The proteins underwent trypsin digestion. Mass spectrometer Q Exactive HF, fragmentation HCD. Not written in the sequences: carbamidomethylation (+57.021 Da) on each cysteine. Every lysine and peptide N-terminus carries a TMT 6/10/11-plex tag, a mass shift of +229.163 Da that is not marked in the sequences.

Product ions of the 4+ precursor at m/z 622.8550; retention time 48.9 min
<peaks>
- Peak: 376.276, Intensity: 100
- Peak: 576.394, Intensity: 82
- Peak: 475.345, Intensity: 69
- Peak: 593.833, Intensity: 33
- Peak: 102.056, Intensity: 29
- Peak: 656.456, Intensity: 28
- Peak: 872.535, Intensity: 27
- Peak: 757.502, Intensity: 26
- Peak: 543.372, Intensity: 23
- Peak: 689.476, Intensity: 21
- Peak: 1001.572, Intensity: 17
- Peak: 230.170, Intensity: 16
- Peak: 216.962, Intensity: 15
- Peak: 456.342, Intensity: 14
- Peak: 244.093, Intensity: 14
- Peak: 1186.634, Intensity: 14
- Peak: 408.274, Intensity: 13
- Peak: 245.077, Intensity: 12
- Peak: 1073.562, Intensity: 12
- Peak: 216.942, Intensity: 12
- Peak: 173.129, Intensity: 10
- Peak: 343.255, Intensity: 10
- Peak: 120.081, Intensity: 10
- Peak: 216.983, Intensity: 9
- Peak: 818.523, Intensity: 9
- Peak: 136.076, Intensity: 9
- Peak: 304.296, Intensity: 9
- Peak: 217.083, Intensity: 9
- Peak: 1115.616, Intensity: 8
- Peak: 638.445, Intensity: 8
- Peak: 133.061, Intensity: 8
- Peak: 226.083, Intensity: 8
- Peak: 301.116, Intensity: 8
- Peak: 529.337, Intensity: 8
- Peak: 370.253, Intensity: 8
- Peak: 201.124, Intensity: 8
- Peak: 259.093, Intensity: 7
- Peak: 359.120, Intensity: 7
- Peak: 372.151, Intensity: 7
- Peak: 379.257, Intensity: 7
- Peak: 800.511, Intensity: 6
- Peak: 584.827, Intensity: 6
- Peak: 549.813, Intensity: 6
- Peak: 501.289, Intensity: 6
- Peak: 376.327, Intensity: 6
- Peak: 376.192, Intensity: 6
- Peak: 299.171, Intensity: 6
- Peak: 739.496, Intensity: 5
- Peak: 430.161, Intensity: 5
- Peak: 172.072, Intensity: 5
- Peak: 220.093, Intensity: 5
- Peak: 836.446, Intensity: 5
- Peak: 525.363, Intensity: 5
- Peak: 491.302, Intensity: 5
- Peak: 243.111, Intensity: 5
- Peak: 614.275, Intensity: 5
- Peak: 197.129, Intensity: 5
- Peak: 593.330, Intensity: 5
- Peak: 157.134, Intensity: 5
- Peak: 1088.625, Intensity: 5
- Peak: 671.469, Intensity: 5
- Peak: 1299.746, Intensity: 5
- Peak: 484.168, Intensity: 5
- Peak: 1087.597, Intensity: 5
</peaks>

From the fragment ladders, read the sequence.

The neutral mass of the precursor (m/z 622.8550, 4+) is 2487.391 Da.

Reading from the C-terminal end, the y series starts at water plus a proton (19.018):
y1 376.276: +357.258 = K(+229.16)
y2 475.345: +99.069 = V
y3 576.394: +101.049 = T
y4 689.476: +113.082 = L/I
y5 818.523: +129.047 = E
Delta (MH+ - last y): 1669.88 = a gap (residues unknown)

b series, read from the N-terminus, starting from a proton (1.007):
b1 343.255: +342.248 = L/I with the terminal +229.16
b2 456.342: +113.087 = L/I
b3 543.372: +87.030 = S
b4 656.456: +113.084 = L/I
b5 757.502: +101.046 = T
b6 872.535: +115.033 = D
b7 1001.572: +129.037 = E
b8 1115.616: +114.044 = N
b10 1299.746: +184.130 = a gap that fits A + L/I (order open)

The complement of y 818.523 lies 371.14 from b 1299.746: a gap (residues unknown)

Reading, N- to C-terminus: LLSLTDEN{184.130}{371.14}ELTVK (unresolved stretches are given as masses). Any L could be I.

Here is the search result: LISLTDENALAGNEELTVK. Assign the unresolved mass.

- AL: calculated 184.121, observed 184.130
- AGNE: calculated 371.144, observed 371.14
Whole peptide: calculated 2487.384 Da, measured 2487.391.

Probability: 0.99
Fragment annotation:
ion	m/z
imm E	102.056
GN internal	172.072
IS-CO internal	173.129
IS internal	201.124
TD internal	217.083
EN-H2O internal	226.083
intact tag	230.170
AGN internal	243.111
EN internal	244.093
DE internal	245.077
EE internal	259.093
NAL internal	299.171
GNE internal	301.116
b1	343.255
DEN internal	359.120
AGNE internal	372.151
y1	376.276
DENA internal	430.161
b2	456.342
y2	475.345
b3-H2O	525.363
b3	543.372
y3	576.394
b4-H2O	638.445
b4	656.456
y4-H2O	671.469
y4	689.476
b5-H2O	739.496
b5	757.502
y5-H2O	800.511
y5	818.523
b6	872.535
b7	1001.572
y18 2+	1073.562
b8	1115.616
b10	1299.746